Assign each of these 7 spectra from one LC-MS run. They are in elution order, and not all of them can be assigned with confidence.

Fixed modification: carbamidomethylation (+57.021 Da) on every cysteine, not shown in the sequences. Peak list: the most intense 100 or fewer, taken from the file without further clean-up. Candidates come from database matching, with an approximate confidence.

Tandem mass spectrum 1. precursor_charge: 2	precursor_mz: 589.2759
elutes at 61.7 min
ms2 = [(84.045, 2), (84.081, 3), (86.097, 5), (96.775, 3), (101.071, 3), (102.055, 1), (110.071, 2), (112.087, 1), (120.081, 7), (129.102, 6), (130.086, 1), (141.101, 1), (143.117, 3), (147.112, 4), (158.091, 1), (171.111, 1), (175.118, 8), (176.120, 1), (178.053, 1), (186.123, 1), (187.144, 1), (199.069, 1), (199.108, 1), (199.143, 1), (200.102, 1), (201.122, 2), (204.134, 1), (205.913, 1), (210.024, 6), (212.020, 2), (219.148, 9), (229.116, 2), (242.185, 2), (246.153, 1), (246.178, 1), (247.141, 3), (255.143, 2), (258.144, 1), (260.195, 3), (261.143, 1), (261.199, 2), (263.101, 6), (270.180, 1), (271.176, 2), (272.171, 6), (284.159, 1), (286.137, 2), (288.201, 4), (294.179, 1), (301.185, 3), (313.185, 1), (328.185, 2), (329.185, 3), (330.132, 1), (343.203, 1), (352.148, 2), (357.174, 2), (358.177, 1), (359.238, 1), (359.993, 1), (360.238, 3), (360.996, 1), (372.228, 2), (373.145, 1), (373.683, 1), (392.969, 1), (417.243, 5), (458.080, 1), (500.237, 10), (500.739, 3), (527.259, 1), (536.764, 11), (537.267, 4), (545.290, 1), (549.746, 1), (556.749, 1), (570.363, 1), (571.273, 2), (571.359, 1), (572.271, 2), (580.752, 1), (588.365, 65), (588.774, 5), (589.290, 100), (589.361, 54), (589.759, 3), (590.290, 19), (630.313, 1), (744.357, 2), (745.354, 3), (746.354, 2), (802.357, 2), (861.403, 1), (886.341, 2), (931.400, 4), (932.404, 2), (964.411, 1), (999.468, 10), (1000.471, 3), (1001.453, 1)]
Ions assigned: 84.045 = Imm-E-H2O, 84.081 = Imm-K-NH3, 101.071 = Imm-Q, 102.055 = Imm-E, 120.081 = Imm-F, 129.102 = y1-H2O, 130.086 = y1-NH3, 147.112 = y1, 186.123 = y2-H2O, 204.134 = y2, 219.148 = a2, 247.141 = b2, 284.159 = y3-NH3, 301.185 = y3, 580.752 = prec-NH3^2, 630.313 = y6, 745.354 = y7, 746.354 = y7 13C, 802.357 = y8, 931.400 = y9, 932.404 = y9 13C
Ranking:
#1 FVEGN(+0.98)SQNPGK (fair)
Neutral mass: 1176.537 Da

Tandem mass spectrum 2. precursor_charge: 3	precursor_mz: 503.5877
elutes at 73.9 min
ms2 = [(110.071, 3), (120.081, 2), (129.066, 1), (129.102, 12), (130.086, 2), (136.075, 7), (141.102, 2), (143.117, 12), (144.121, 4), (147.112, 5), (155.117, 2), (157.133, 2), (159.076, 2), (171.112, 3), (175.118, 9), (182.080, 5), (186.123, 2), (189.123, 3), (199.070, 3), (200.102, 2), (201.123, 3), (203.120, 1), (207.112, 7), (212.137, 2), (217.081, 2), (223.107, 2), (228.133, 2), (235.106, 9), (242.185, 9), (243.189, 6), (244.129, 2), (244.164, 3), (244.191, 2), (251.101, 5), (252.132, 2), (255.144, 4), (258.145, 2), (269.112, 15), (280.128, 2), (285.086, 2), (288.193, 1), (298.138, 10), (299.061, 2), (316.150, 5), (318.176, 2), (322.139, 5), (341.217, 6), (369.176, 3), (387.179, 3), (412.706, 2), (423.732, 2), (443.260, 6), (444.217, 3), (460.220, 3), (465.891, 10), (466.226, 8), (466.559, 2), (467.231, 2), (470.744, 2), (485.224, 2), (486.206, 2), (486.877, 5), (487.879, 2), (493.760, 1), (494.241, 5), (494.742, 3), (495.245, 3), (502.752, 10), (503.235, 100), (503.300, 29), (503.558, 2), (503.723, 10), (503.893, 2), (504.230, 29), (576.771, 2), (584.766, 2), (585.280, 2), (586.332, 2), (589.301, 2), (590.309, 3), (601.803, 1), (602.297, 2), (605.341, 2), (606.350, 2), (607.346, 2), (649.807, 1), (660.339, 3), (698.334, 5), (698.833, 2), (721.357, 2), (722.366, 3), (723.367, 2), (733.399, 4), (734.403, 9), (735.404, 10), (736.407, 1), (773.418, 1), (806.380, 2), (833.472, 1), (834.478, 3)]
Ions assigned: 110.071 = Imm-H, 129.102 = y1-H2O, 130.086 = y1-NH3, 136.075 = Imm-Y, 147.112 = y1, 171.112 = y3^2, 244.164 = y2, 341.217 = y3, 465.891 = y12^3, 466.226 = y12^3 13C, 466.559 = y12^3 13C2, 576.771 = y10-NH3^2, 584.766 = b10^2, 585.280 = y10^2, 589.301 = y5-NH3, 649.807 = y11^2, 698.334 = y12^2, 698.833 = y12^2 13C
Ranking:
#1 LPQ(+0.98)QQYSGHQPPK (speculative)
#2 LPQQQYSGHQ(+0.98)PPK (speculative)
#3 LPQQ(+0.98)QYSGHQPPK (speculative)
#4 LPQQQ(+0.98)YSGHQPPK (speculative)
Too few site-determining ions to place the modification firmly.
Neutral mass: 1507.741 Da

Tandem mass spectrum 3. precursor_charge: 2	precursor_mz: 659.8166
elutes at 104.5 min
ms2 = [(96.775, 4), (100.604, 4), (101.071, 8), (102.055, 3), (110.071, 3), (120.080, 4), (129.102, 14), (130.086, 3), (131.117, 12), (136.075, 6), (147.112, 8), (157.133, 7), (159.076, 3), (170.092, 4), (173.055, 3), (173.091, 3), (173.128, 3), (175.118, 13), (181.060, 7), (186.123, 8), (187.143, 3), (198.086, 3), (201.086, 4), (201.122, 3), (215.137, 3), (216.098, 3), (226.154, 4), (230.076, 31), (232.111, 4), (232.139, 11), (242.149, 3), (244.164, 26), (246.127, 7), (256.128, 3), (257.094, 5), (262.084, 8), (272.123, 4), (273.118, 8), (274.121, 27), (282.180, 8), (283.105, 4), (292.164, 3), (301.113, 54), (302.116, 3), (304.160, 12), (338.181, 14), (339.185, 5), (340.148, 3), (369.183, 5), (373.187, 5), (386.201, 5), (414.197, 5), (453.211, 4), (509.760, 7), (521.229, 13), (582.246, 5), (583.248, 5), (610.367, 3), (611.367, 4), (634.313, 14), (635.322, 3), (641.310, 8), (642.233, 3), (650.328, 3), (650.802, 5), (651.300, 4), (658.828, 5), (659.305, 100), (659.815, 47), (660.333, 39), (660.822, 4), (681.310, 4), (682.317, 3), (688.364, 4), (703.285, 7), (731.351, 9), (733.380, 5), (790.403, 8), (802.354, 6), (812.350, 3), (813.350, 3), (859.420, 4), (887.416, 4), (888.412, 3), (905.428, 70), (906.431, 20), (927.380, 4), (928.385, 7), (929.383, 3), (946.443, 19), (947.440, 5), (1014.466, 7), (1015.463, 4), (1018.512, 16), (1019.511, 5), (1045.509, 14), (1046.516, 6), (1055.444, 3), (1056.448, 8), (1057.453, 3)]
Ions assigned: 101.071 = Imm-Q, 129.102 = y1-H2O, 130.086 = y1-NH3, 147.112 = y1, 226.154 = y2-H2O, 244.164 = y2, 246.127 = a2, 274.121 = b2, 373.187 = b3, 659.815 = prec^2, 731.351 = y7, 946.443 = y9, 947.440 = y9 13C, 1045.509 = y10, 1046.516 = y10 13C
Ranking:
#1 LCVSQGSDLDPK (firm)
Modifications: only the fixed ones
Neutral mass: 1317.619 Da

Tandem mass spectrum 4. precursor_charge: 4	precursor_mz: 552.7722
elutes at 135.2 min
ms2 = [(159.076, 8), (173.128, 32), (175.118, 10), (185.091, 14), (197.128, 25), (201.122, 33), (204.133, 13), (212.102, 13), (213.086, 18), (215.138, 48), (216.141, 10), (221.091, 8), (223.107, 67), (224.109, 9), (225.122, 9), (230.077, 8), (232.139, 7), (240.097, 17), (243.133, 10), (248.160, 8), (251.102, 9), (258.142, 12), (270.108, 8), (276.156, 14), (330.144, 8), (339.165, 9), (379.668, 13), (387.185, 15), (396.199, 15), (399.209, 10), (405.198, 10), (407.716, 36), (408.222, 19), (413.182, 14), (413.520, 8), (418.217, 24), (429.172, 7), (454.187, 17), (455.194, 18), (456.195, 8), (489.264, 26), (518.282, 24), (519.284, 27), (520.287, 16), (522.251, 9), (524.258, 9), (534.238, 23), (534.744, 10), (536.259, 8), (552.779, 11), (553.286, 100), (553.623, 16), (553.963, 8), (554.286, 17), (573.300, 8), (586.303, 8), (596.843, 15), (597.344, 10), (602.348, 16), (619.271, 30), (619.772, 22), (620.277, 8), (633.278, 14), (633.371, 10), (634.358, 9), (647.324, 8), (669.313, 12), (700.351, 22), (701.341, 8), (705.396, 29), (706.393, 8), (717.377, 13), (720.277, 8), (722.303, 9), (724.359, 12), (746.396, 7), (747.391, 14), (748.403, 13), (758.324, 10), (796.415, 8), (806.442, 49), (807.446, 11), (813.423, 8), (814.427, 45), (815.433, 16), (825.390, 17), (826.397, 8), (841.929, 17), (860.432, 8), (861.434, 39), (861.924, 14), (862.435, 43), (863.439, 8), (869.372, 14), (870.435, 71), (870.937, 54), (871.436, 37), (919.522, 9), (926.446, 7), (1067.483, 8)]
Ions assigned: 175.118 = y1, 232.139 = y2, 258.142 = b4^2, 330.144 = y3-NH3, 418.217 = b3, 429.172 = y7^2, 534.238 = y9^2, 534.744 = y9^2 13C, 586.303 = b5, 633.278 = y11^2, 700.351 = b6, 720.277 = y6, 796.415 = b7-NH3, 813.423 = b7, 814.427 = b7 13C, 815.433 = b7 13C2, 1067.483 = y9
Ranking:
#1 RFNPANLEPTPLHEDEDGR at M+1 (tentative)
Neutral mass: 2207.060 Da (M+1 peak)

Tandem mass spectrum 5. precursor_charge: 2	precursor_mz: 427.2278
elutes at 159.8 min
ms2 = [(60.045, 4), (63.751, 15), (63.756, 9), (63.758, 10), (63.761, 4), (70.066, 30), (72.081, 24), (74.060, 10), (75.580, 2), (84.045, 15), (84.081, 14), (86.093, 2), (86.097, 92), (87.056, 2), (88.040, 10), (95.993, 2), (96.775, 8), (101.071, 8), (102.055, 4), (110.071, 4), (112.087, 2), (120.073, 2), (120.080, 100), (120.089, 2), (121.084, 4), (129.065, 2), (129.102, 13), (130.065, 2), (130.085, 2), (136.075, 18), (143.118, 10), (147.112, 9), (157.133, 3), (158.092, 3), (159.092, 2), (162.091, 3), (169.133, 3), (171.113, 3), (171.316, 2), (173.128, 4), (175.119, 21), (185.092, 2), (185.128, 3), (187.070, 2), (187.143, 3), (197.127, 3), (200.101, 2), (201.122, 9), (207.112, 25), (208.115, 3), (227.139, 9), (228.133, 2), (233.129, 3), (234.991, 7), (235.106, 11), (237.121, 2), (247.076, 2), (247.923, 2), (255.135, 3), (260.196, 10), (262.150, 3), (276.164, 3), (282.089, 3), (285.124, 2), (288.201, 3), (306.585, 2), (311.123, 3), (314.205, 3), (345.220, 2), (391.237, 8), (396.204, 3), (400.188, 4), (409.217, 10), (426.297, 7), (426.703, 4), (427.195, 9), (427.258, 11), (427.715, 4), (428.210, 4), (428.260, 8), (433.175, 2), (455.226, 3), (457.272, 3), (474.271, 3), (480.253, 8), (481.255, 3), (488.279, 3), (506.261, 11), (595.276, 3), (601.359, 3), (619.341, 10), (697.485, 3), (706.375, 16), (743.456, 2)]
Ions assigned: 60.045 = Imm-S, 84.081 = Imm-K-NH3, 86.097 = Imm-L/I, 120.080 = Imm-F, 121.084 = Imm-F 13C, 129.102 = y1-H2O, 130.085 = y1-NH3, 147.112 = y1, 173.128 = internal-SL-CO, 201.122 = internal-SL, 207.112 = a2, 208.115 = a2 13C, 235.106 = b2, 247.076 = internal-N(+0.98)M, 260.196 = y2, 391.237 = y3, 506.261 = y4, 619.341 = y5, 706.375 = y6
Ranking:
#1 FSLN(+0.98)MLK (good)
Modifications: deamidation on N4
Neutral mass: 852.441 Da

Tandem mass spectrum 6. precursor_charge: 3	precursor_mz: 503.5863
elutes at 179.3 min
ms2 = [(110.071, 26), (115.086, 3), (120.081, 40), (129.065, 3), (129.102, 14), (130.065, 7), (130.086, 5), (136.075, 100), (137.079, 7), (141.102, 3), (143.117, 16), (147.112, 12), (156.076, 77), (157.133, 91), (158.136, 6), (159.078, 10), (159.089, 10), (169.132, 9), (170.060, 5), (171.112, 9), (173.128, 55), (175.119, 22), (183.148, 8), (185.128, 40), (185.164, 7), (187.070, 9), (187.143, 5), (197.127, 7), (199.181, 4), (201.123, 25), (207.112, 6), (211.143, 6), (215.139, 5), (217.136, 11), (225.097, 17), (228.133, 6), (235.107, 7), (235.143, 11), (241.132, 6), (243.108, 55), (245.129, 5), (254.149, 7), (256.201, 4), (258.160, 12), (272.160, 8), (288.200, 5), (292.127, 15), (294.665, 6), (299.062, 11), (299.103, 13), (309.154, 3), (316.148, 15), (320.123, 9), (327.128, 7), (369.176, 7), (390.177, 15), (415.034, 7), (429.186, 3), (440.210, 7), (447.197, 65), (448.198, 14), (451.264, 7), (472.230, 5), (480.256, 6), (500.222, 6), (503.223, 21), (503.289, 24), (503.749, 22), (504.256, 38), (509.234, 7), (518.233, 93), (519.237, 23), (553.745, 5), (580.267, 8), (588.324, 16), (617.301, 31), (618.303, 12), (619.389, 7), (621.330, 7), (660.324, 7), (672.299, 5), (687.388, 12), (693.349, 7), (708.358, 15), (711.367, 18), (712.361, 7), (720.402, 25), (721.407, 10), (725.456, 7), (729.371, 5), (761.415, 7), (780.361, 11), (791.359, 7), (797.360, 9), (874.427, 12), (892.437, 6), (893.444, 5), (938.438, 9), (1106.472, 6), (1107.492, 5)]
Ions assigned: 110.071 = Imm-H, 120.081 = Imm-F, 129.065 = internal-AG, 136.075 = Imm-Y, 137.079 = Imm-Y 13C, 143.117 = internal-VA-CO, 156.076 = y1, 157.133 = a2, 158.136 = a2 13C, 171.112 = internal-VA, 173.128 = internal-LS-CO, 185.128 = b2, 187.070 = internal-DA, 201.123 = internal-LS, 207.112 = internal-FS-CO, 225.097 = y2-H2O, 228.133 = internal-VAG, 235.107 = internal-FS, 243.108 = y2, 254.149 = b3-H2O, 272.160 = b3, 292.127 = internal-GFS, 309.154 = y6^2, 316.148 = internal-SID, 390.177 = y3, 429.186 = y4-H2O, 447.197 = y4, 448.198 = y4 13C, 500.222 = y5-H2O, 518.233 = y5, 519.237 = y5 13C, 553.745 = y11-H2O^2, 617.301 = y6, 618.303 = y6 13C, 711.367 = b8-H2O, 729.371 = b8, 780.361 = y7, 874.427 = b9-H2O, 892.437 = b9, 893.444 = b9 13C, 938.438 = y9
Ranking:
#1 ALSIDAGTYVAGFSH (firm)
Modifications: none
Neutral mass: 1507.737 Da

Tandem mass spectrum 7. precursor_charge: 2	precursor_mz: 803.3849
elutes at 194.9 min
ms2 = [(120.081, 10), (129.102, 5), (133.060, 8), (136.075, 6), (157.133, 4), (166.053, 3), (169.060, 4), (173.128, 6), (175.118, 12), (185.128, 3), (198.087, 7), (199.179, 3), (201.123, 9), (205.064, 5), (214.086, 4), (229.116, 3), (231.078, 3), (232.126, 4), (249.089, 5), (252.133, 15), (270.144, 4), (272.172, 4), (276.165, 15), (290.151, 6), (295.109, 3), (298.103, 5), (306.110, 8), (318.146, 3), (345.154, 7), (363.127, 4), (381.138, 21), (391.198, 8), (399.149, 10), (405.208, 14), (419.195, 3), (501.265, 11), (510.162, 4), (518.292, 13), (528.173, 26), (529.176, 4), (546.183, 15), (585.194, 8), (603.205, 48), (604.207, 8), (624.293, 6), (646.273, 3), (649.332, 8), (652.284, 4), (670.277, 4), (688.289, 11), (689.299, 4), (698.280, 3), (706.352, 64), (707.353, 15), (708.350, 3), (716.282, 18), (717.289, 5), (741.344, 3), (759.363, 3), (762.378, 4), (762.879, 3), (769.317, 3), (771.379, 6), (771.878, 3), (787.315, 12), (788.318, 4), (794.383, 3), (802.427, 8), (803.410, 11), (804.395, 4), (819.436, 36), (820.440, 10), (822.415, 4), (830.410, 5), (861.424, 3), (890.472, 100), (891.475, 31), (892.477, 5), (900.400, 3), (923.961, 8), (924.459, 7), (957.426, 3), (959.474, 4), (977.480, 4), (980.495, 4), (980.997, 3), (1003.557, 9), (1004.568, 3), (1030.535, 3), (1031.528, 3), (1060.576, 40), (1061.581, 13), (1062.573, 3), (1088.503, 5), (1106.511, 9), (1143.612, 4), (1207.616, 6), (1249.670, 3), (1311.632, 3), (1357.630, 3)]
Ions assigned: 157.133 = internal-IA-CO, 169.060 = b2, 175.118 = y1, 185.128 = internal-IA, 205.064 = internal-M(+15.99)G, 231.078 = internal-TM(+15.99)-H2O, 249.089 = internal-TM(+15.99), 276.165 = y2, 298.103 = b3, 306.110 = internal-TM(+15.99)G, 318.146 = internal-M(+15.99)GI, 381.138 = b4-H2O, 399.149 = b4, 405.208 = y3, 419.195 = internal-TM(+15.99)GI, 501.265 = y4-NH3, 518.292 = y4, 528.173 = b5-H2O, 529.176 = b5-H2O 13C, 546.183 = b5, 585.194 = b6-H2O, 603.205 = b6, 604.207 = b6 13C, 649.332 = y5, 688.289 = a7, 689.299 = a7 13C, 698.280 = b7-H2O, 706.352 = y6, 707.353 = y6 13C, 716.282 = b7, 717.289 = b7 13C, 769.317 = b8-H2O, 771.379 = prec-CH4SO^2, 771.878 = prec-CH4SO^2 13C, 794.383 = prec-H2O^2, 819.436 = y7, 820.440 = y7 13C, 890.472 = y8, 891.475 = y8 13C, 892.477 = y8 13C2, 957.426 = b10, 1003.557 = y9, 1004.568 = y9 13C, 1060.576 = y10, 1061.581 = y10 13C, 1143.612 = y11-CH4SO, 1207.616 = y11
Ranking:
#1 AN(-17.03)ETM(+15.99)GIALGMIETR (fair)
Neutral mass: 1604.755 Da

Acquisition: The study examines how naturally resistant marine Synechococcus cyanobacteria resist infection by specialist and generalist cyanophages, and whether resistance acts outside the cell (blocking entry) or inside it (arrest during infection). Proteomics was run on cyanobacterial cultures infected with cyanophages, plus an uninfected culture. The protease here was trypsin. Peptides were fragmented with HCD and the spectra were recorded on Q Exactive.